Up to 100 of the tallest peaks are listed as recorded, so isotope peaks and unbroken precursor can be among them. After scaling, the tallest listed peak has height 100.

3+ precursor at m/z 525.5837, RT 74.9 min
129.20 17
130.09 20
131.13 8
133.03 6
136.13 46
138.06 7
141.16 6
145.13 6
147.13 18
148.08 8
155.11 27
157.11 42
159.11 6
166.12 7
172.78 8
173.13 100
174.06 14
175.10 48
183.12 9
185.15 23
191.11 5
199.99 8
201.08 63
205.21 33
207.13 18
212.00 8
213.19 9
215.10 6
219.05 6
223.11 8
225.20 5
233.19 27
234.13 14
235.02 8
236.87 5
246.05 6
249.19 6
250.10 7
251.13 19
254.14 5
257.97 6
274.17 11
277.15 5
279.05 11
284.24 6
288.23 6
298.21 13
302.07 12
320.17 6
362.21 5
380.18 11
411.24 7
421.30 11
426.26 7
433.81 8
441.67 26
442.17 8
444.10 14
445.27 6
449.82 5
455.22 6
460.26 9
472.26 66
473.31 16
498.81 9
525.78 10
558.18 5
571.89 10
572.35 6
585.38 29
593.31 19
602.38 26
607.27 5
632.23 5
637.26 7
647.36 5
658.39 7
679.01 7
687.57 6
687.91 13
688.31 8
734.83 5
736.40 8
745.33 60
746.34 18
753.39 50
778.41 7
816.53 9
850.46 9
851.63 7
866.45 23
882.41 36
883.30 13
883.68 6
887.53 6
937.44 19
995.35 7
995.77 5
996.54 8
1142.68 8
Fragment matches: 157.11 (y1-H2O); 173.13 (a2); 175.10 (y1); 183.12 (b2-H2O); 201.08 (b2); 274.17 (a3); 302.07 (b3); 441.67 (y7++); 455.22 (y4-NH3); 472.26 (y4); 473.31 (y4 13C); 571.89 (y9++); 585.38 (y5); 637.26 (y10++); 687.91 (y11++); 745.33 (y6); 746.34 (y6 13C); 882.41 (y7); 883.30 (y7 13C); 1142.68 (y9)
Putative peptide: AETMFLHC(+57.02)LPAER
Certainty: 99%
Molecular formula: C68H107N19O20S2; Precursor mass error: -5.6 ppm; Organism: Prymnesium parvum; Measured neutral mass: 1573.729 Da; Residues the ladder does not order: A1-E2, F5-L6, P10-E12

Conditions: The sample material stems from Prymnesium parvum. Digestion: trypsin. Mass spectrometer: Orbitrap Fusion. Fragmentation method: HCD. Expect fragment mass errors of up to 0.5 m/z.